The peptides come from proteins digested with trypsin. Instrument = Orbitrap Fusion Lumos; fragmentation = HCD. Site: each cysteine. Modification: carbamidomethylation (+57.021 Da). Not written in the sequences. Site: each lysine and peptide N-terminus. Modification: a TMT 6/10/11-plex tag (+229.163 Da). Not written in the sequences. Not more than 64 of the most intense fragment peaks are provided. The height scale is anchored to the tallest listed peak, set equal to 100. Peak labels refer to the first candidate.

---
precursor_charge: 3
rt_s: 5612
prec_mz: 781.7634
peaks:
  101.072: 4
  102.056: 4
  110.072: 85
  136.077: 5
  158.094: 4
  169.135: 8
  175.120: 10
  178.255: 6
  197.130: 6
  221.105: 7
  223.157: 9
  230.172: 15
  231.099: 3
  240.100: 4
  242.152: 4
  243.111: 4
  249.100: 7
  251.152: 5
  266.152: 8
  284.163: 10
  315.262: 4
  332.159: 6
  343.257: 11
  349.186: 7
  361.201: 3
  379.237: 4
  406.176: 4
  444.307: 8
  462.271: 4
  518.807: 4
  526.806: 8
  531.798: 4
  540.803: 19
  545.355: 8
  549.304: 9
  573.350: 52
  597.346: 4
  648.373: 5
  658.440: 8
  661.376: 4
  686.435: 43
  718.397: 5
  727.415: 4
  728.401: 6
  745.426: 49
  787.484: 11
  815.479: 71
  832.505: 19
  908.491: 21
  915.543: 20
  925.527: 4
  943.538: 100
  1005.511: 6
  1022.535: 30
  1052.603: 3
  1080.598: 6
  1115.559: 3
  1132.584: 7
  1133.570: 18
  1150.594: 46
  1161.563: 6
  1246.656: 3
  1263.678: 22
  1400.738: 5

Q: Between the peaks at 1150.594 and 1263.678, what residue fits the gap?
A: With a residue mass of 113.084, leucine or isoleucine (L/I) matches the gap of 113.084.

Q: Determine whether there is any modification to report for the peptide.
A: No, there is none to report.

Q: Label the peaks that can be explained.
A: {"175.12": "y1+ +R", "349.19": "y3+ +SS", "462.27": "y4+ +I", "549.30": "y5+ +S", "648.37": "y6+ +V", "745.43": "y7+ +P", "908.49": "y8+ +Y", "1022.54": "y9+ +N", "1150.59": "y10+ +Q", "1263.68": "y11+ +I", "1400.74": "y12+ +H", "343.26": "b1+ +L", "444.31": "b2+ +T", "573.35": "b3+ +E", "686.44": "b4+ +I", "815.48": "b5+ +E", "943.54": "b6+ +Q", "1080.60": "b7+ +H", "540.80": "b7++", "597.35": "b8++ +I", "661.38": "b9++ +Q", "718.40": "b10++ +N", "158.09": "y1-NH3+", "332.16": "y3-NH3+", "266.15": "y5-H2O++", "727.42": "y7-H2O+", "728.40": "y7-NH3+", "1005.51": "y9-NH3+", "1132.58": "y10-H2O+", "1133.57": "y10-NH3+", "1246.66": "y11-NH3+", "925.53": "b6-H2O+", "531.80": "b7-H2O++", "315.26": "a1+", "545.36": "a3+", "658.44": "a4+", "787.48": "a5+", "915.54": "a6+", "1052.60": "a7+", "169.14": "int PV-CO", "197.13": "int PV", "223.16": "int HI-CO", "231.10": "int TE", "242.15": "int IQ", "243.11": "int QN", "251.15": "int HI", "284.16": "int PVS", "406.18": "int QNY", "101.07": "immonium Q", "102.06": "immonium E", "110.07": "immonium H", "136.08": "immonium Y", "230.17": "tag ion"}

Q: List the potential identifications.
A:
  LTEIEQHIQNYPVSISSR, 99%

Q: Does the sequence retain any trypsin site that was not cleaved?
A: None were missed.